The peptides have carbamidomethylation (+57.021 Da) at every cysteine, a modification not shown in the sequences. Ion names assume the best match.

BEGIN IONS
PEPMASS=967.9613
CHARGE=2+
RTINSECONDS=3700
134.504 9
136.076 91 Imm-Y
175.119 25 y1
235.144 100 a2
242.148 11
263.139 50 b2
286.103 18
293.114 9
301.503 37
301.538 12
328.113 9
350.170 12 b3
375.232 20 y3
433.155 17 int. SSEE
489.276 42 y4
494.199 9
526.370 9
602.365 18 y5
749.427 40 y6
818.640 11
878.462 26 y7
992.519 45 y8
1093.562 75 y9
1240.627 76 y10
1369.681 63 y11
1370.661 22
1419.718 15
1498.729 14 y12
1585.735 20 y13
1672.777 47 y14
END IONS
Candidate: YVSSEEFTNEFINSIR
Match probability: 99%
Mods: none; Theoretical neutral mass: 1933.9058 Da; Error: +1.2 ppm; Intensity explained: 82%; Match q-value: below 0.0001; Source protein: Chromosomal replication initiator protein DnaA (dnaA, A0ABY6I8I6); Position in protein: 308-323; Organism: Streptomyces peucetius; Neutral mass: 1933.908 Da; Order not fixed by the main ion series: Y1-V2, S14-I15

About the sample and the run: Source species: Streptomyces peucetius subsp. caesius. The proteins underwent trypsin digestion. For these measurements the instrument was Q Exactive HF and fragmentation was done by HCD.